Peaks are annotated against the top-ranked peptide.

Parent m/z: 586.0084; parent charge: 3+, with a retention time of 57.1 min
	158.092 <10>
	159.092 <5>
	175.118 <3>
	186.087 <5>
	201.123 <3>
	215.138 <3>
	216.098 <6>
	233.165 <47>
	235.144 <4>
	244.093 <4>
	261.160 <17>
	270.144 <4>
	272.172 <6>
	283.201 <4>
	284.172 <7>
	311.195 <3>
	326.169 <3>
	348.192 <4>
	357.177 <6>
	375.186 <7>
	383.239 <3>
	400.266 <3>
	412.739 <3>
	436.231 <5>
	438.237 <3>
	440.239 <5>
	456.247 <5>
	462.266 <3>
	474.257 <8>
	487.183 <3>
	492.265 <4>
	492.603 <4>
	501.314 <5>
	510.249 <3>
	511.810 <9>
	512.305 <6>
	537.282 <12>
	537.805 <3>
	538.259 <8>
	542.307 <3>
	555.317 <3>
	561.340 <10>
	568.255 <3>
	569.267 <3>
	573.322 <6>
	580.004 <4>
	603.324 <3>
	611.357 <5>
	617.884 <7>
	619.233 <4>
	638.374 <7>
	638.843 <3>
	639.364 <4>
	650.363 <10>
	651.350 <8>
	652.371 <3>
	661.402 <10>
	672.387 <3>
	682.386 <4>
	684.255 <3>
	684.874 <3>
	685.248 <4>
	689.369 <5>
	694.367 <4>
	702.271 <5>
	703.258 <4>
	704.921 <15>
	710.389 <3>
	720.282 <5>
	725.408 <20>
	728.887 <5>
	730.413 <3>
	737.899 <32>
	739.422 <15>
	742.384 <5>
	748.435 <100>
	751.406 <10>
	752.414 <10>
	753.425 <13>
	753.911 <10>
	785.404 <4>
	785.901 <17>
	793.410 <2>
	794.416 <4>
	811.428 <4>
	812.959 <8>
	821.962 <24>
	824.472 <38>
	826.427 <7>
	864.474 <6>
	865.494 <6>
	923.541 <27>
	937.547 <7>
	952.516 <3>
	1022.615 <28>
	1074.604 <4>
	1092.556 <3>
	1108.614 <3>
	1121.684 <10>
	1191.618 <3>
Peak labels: 748.435 (y14++) | 233.165 (a2+) | 824.472 (y7+) | 1022.615 (y9+) | 923.541 (y8+) | 821.962 (y15++) | 725.408 (y6+) | 261.160 (b2+) | 704.921 (y13++) | 739.422 (y14-H2O++) | 158.092 (y1-NH3+) | 661.402 (y12++) | 561.340 (y10++) | 1121.684 (y10+) | 511.810 (y9++) | 812.959 (y15-H2O++) | 617.884 (y11++) | 638.374 (y5+) | 375.186 (internal SSSL) | 272.172 (y2+) | 501.314 (y4+) | 348.192 (b3+) | 580.004 (precursor-H2O+++) | 175.118 (y1+) | 462.266 (y8++) | 383.239 (y3-NH3+) | 412.739 (y7++) | 400.266 (y3+) | 201.123 (internal SL)
Match: LFSSSLVVVVSHTKPR - 99%
Modifications: none; Formula: C80H134N22O22; Theoretical neutral mass: 1755.0043 Da; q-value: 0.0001; Species: Mus musculus

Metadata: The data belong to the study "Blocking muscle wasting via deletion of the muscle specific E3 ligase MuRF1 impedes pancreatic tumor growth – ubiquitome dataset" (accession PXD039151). Species sampled: Mus musculus. Digest: trypsin. Precursors were fragmented using HCD; instrument: Orbitrap Fusion Lumos.